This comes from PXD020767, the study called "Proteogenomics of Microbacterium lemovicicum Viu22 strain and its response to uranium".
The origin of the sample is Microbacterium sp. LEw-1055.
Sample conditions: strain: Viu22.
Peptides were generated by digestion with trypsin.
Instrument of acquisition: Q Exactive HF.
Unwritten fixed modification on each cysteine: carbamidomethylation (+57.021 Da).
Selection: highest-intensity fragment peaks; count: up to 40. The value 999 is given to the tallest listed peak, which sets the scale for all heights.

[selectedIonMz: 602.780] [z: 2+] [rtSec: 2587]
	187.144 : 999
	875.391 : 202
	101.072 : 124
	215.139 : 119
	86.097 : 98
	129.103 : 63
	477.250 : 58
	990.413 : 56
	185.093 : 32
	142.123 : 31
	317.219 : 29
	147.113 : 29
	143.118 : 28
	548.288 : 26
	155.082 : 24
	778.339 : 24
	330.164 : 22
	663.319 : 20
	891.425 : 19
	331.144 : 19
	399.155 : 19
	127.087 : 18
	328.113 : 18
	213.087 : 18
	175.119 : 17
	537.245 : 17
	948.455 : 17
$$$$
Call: TIDPDDACGLK
Conf.: 99%
Elemental formula: C49H81N13O20S | Calculated monoisotopic mass: 1203.5442 Da | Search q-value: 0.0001 | Observed mass: 1203.545 Da | Residues the ladder does not order: T1-I2, G9-L10
What each peak is: y1 147.113, y3 317.219, y4 477.250, y5 548.288, y6 663.319, y7 778.339, y8 875.391, y9 990.413, b2 215.139, b3 330.164, y1-H2O 129.103, a2 187.144, internal-DP-CO 185.093, internal-DP 213.087, internal-DPD 328.113, internal-CGL 331.144, internal-PDDA 399.155, immonium L/I 86.097